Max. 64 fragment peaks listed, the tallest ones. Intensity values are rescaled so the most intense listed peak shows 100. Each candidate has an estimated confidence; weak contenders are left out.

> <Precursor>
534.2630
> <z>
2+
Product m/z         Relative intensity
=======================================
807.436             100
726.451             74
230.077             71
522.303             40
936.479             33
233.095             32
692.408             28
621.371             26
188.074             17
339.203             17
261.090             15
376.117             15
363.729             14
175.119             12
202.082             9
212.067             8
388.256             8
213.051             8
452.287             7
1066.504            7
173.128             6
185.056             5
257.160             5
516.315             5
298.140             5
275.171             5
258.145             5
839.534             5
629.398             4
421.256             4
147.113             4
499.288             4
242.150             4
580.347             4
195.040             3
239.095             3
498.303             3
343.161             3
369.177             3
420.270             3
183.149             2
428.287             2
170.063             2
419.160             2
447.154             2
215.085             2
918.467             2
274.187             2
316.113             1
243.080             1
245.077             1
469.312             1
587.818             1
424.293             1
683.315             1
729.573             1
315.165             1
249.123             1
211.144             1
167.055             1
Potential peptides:
* MEDAVTFVR (confidence 0.99)
Theoretical neutral mass: 1066.5117 Da; Matched intensity: 49%; Cleavages seen: 8 of 8; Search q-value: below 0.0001; Precursor neutral mass: 1066.511 Da; Stretches of unproven order: none
Matched peaks: y1 175.119; a2 233.095; b2-H2O 243.080; internal ED 245.077; internal TF 249.123; y2-NH3 257.160; b2 261.090; y2 274.187; internal EDA 316.113; b3 376.117; a4 419.160; y3 421.256; b4 447.154; y4 522.303; y5 621.371; y6 692.408; y7 807.436; y8-H2O 918.467; y8 936.479

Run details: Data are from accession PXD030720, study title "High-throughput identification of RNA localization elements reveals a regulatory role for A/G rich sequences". Species: Mus musculus. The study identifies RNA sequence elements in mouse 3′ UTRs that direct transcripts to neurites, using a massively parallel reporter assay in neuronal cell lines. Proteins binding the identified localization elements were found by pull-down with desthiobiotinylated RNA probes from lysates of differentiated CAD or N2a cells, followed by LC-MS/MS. Sample conditions: material: RNA pull-down eluate from differentiated neuronal cell lysate; extract: desthiobiotinylated RNA affinity purification. Digestion protease: trypsin. Instrument used: Q Exactive HF. Multiply charged fragments may be listed at their singly charged m/z, since the data were charge-deconvoluted.